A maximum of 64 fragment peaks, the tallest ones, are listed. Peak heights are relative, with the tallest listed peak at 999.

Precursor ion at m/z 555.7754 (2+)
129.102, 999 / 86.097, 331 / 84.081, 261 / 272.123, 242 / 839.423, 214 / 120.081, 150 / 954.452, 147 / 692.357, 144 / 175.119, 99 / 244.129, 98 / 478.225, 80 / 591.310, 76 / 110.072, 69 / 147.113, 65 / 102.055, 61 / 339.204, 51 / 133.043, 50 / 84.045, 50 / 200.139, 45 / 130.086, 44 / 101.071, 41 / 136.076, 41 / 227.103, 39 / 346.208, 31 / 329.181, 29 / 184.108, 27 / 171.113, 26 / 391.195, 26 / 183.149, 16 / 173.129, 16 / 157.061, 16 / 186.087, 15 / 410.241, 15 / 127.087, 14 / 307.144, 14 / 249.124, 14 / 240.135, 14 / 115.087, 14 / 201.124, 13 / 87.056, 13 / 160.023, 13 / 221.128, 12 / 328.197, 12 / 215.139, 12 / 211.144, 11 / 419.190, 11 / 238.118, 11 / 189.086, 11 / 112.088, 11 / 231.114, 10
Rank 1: [Carbamidomethyl]-VDFTLSSER
Confidence: 0.85
Other candidates: something unlisted 0.15
Mods: carbamidomethylation on the N-terminus
Molecular formula: C47H75N13O18
Precursor error: +0.8 ppm
Intensity explained: 74%
Neutral mass: 1109.536 Da
Order not shown by the fragments: S7-E8
Ion assignments: a1 (129.10), immonium L/I (86.10), b2 (272.12), y7 (839.42), immonium F (120.08), y8 (954.45), y6 (692.36), y1 (175.12), a2 (244.13), y4 (478.23), y5 (591.31), immonium E (102.06), immonium E-H2O (84.05), y3 (391.20), int. LS-CO (173.13), int. FT (249.12), int. LS (201.12), int. FT-CO (221.13), int. TL (215.14), b3 (419.19), immonium R-NH3 (112.09), int. FT-H2O (231.11)

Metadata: Organism of origin: Homo sapiens. Sample conditions: material: cerebrospinal fluid. The enzyme used for digestion was trypsin. The instrument was Q Exactive. Fragment peaks have been charge-reduced to 1+ wherever their charge could be determined.